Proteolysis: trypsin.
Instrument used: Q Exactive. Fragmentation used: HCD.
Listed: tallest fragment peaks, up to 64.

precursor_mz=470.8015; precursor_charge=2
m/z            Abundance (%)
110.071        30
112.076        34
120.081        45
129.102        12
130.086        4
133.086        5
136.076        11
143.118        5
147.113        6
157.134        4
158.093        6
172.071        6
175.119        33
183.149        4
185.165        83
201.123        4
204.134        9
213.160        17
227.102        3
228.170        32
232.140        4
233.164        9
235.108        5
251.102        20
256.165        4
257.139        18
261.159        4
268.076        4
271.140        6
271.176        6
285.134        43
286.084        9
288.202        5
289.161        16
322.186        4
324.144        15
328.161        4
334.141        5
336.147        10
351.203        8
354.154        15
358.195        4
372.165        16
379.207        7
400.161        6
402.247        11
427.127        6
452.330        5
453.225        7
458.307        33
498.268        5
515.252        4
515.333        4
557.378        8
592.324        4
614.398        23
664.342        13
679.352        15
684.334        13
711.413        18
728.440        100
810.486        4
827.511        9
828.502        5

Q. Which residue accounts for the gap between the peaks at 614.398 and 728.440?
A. The interval measures 114.042 and matches asparagine (N), residue mass 114.043.

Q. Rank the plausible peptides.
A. LVNGVGILR
Assignment confidence: 99%

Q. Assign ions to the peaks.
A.
y7 728.440
a2 185.165
y4 458.307
y1 175.119
y6 614.398
y7-NH3 711.413
b2 213.160
y8 827.511
y5 557.378
int VNG 271.140
y1-NH3 158.093
y2-NH3 271.176
y2 288.202
int NGVG 328.161
y8-NH3 810.486

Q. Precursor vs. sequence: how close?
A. The expected m/z is 470.8006, making the error +2.0 ppm.

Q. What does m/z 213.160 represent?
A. The identity of the m/z 213.160 peak is b2: the first 2 residues (LV), charge 1+.

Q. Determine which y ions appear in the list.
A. y1, y2, y4, y5, y6, y7 and y8.

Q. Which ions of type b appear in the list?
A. b2.